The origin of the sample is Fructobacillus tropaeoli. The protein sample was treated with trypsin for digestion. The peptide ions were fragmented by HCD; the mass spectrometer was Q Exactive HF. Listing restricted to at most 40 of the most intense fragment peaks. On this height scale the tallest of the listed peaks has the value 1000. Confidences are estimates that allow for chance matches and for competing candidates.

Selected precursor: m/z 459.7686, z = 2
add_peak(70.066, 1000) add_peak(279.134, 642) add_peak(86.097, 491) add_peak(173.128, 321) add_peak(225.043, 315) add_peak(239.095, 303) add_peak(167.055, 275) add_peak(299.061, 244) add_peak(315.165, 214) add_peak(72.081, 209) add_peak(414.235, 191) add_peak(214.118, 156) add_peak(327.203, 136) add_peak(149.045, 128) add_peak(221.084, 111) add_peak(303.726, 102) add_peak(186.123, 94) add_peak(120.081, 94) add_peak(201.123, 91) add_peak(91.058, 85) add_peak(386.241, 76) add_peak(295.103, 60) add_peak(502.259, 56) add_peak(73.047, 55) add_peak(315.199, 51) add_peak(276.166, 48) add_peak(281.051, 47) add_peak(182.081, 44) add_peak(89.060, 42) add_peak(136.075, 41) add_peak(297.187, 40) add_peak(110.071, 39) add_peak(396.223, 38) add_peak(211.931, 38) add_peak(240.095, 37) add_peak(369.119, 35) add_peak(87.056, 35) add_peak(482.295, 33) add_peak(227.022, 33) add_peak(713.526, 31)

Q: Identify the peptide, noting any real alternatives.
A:
#1 SINVIIPY (prob. 95%)

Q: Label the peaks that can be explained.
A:
Imm-P: 70.066
Imm-V: 72.081
Imm-L/I: 86.097
Imm-N: 87.056
Imm-Y: 136.075
a2: 173.128
y1: 182.081
int(NV-CO): 186.123
b2: 201.123
int(NV): 214.118
y2: 279.134
b3: 315.165
int(INV): 327.203
a4: 386.241
b4-H2O: 396.223
b4: 414.235

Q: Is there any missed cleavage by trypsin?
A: No, none.